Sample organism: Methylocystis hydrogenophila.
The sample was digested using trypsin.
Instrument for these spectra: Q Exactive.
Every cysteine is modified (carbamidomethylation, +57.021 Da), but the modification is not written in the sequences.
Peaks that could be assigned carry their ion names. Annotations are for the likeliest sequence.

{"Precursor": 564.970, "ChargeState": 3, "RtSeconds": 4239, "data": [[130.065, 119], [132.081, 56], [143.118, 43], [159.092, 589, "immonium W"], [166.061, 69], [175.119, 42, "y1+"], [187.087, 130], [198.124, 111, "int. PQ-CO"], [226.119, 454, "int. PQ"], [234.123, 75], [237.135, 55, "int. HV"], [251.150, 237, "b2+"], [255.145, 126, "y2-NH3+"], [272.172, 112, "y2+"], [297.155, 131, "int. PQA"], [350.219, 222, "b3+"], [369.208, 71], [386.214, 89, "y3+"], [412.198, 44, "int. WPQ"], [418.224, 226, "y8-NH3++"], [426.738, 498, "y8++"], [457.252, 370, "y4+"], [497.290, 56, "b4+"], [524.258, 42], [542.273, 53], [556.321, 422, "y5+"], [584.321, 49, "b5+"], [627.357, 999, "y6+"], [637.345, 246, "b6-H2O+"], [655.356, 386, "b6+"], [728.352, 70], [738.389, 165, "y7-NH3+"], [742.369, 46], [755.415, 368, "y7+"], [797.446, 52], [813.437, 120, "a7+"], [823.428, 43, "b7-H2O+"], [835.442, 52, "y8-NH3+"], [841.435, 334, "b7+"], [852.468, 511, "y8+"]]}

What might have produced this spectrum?
#1 IHVFSAWPQAVANPR	99%

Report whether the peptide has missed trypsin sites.
No, none.